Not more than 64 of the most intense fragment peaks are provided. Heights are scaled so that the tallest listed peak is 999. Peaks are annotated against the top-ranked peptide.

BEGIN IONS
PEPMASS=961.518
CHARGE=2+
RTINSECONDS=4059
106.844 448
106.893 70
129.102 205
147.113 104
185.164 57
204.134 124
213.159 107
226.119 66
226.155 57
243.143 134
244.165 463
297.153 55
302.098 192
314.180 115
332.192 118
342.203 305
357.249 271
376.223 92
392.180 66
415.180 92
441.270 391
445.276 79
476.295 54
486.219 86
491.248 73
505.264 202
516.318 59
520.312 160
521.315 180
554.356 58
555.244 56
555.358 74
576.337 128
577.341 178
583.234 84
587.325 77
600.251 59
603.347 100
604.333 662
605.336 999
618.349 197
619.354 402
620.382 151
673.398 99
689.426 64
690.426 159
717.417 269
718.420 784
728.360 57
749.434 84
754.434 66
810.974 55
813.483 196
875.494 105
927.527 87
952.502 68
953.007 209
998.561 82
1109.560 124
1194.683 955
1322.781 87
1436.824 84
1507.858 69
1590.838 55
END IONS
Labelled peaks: 129.10 [y1-H2O], 147.11 [y1], 204.13 [y2], 302.10 [b3], 314.18 [y3-H2O], 332.19 [y3], 415.18 [b4], 445.28 [y4], 486.22 [b5], 516.32 [y5], 583.23 [b6-NH3], 603.35 [y6], 728.36 [b7], 754.43 [y15++], 810.97 [y16++], 813.48 [y8], 875.49 [y17++], 927.53 [y9], 953.01 [precursor-NH3++], 998.56 [y10], 1109.56 [b11], 1194.68 [y12], 1322.78 [y13], 1436.82 [y14], 1507.86 [y15], 1590.84 [b16]
Peptide call: GDEIANKPVANPLSALQGK (99%)
Elemental formula: C83H140N24O28 | Calculated mass: 1921.0269 Da | Matched intensity: 31% | Bonds covered: 15 of 18 | Precursor neutral mass: 1921.021 Da

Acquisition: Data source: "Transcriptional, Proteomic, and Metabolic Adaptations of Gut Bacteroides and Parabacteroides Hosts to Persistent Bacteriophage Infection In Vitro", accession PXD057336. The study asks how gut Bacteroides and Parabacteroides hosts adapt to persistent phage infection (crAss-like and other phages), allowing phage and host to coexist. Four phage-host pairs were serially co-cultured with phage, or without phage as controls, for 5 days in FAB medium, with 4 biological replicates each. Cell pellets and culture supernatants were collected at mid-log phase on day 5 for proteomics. Proteins were cut into peptides with trypsin. The fragmentation method was HCD, and the measurements were made on Orbitrap Exploris 480.